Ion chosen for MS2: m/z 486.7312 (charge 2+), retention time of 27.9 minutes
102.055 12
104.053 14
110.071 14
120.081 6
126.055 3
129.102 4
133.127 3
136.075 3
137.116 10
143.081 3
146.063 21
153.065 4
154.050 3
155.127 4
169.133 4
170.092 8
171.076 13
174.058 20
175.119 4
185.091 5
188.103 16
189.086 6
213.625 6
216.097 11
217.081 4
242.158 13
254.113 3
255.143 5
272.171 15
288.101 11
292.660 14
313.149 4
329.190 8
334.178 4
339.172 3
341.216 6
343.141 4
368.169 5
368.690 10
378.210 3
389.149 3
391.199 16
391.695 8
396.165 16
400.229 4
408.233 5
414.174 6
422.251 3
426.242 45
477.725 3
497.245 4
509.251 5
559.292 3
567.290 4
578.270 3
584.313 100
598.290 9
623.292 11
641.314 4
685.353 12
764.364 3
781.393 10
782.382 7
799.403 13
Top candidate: (+42.01)-MNTPSQPR (0.99)
Chemical formula: C39H65N13O14S
Calculated mass: 971.4495 Da
Bonds covered: 6 of 7
Protein's organism: Homo sapiens
Residues whose order the peaks leave open: P4-S5
Peak labels:
102.055 12 n/a
104.053 14 imm. M
110.071 14 n/a
120.081 6 n/a
126.055 3 n/a
129.102 4 n/a
133.127 3 n/a
136.075 3 n/a
137.116 10 n/a
143.081 3 n/a
146.063 21 a1+
153.065 4 n/a
154.050 3 n/a
155.127 4 n/a
169.133 4 n/a
170.092 8 n/a
171.076 13 n/a
174.058 20 b1+
175.119 4 y1+
185.091 5 internal-PS
188.103 16 internal-NT-CO
189.086 6 n/a
213.625 6 n/a
216.097 11 internal-NT
217.081 4 n/a
242.158 13 n/a
254.113 3 n/a
255.143 5 y2-NH3+
272.171 15 y2+
288.101 11 b2+
292.660 14 y5++
313.149 4 internal-NTP
329.190 8 n/a
334.178 4 y6-H2O++
339.172 3 n/a
341.216 6 n/a
343.141 4 n/a
368.169 5 n/a
368.690 10 n/a
378.210 3 n/a
389.149 3 b3+
391.199 16 y7-H2O++
391.695 8 y7-NH3++
396.165 16 n/a
400.229 4 y3+
408.233 5 n/a
414.174 6 n/a
422.251 3 n/a
426.242 45 n/a
477.725 3 parent-H2O++
497.245 4 n/a
509.251 5 n/a
559.292 3 n/a
567.290 4 y5-NH3+
578.270 3 n/a
584.313 100 y5+
598.290 9 n/a
623.292 11 n/a
641.314 4 n/a
685.353 12 n/a
764.364 3 n/a
781.393 10 y7-H2O+
782.382 7 y7-NH3+
799.403 13 y7+

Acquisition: The sample under study is from Homo sapiens. Fragmentation: HCD.